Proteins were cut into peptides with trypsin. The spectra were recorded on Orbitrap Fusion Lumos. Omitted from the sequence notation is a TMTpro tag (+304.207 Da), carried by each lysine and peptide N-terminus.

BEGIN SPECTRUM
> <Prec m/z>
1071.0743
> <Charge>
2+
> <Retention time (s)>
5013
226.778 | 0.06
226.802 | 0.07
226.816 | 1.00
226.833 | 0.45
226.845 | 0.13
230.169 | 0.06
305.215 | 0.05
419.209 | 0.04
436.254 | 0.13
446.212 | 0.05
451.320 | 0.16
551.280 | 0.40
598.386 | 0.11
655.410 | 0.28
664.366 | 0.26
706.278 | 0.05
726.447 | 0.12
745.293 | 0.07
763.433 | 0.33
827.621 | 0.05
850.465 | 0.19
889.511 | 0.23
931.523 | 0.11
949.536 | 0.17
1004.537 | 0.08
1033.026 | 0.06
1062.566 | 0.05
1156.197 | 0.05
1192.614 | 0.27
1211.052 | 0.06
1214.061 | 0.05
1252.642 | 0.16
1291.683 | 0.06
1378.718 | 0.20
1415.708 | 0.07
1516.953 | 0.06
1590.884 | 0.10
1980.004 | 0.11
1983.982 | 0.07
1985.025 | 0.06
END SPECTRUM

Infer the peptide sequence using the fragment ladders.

Since the precursor at m/z 1071.0743 has charge 2+, its neutral mass is 2140.134 Da.

y ladder, read from the C-terminal end, beginning with water plus a proton (19.018):
y1 451.320: +432.302 = K(+304.21)
y2 598.386: +147.066 = F
y3 655.410: +57.024 = G
y4 726.447: +71.037 = A
y5 889.511: +163.064 = Y
y6 1004.537: +115.026 = D
y8 1192.614: +188.077 = a gap consistent with G + M, or S + T
y9 1291.683: +99.069 = V
y10 1378.718: +87.035 = S
y12 1590.884: +212.166 = a gap consistent with L/I + V
Final y -> MH+: 550.26 = a gap consistent with D + M, after taking off the terminal +304.21

b ions: N-terminus first, starting mass one proton (1.007):
b1 436.254: +435.247 = M with the terminal +304.21
b2 551.280: +115.026 = D
b3 664.366: +113.086 = L/I
b4 763.433: +99.067 = V
b5 850.465: +87.032 = S
b6 949.536: +99.071 = V
b? 1252.642: +303.106 = residues not identified by this step
b? 1415.708: +163.066 = Y

Together the steps give MDLVSV(188.077 Da)DYAGFK, with each open stretch written as its mass. L stands for leucine or isoleucine, which have the same mass.

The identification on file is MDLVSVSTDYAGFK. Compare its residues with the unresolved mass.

- ST: calculated 188.080, observed 188.077
Whole peptide: calculated 2140.137 Da, measured 2140.134.

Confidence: 99%
Peak assignments:
cleaved tag	305.215
b1	436.254
y1	451.320
b2	551.280
y2	598.386
y3	655.410
b3	664.366
y4	726.447
b4	763.433
b5	850.465
y5	889.511
b6-H2O	931.523
b6	949.536
y6	1004.537
p-NH3²⁺	1062.566
y8	1192.614
b9	1252.642
y9	1291.683
y10	1378.718
b10	1415.708
y12	1590.884